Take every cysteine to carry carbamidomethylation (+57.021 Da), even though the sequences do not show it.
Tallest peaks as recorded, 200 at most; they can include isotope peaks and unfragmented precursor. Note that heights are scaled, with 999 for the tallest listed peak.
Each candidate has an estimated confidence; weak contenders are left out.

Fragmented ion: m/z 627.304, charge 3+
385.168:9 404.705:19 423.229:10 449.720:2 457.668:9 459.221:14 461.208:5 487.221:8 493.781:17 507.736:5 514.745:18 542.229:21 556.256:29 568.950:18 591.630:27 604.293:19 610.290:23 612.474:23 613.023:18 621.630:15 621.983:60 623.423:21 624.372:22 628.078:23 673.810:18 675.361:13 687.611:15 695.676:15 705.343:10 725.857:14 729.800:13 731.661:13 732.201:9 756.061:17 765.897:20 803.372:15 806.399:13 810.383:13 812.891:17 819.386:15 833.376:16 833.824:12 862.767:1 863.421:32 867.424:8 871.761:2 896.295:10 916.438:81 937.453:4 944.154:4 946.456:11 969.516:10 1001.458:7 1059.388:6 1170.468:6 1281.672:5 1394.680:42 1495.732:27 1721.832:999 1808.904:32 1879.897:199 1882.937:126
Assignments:
819.386 → y6
916.438 → y7
1394.680 → y11
1495.732 → y12
812.891 → y13(2+)
1721.832 → y14
385.168 → b4
449.720 → y7-18(2+)
833.376 → b8-18
946.456 → b9-18
621.630 → prec-17(3+)
1879.897 → prec
556.256 → internal-PETLD
First choice: ASPETLDHLPDEEK(hib)GR
How sure: less likely
Measured neutral mass: 1878.890 Da

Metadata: Source species: Mus musculus. Cleaved with trypsin. Spectra were acquired on timsTOF Pro. Processing: isotope clusters collapsed and converted to charge 1; other peaks left as measured.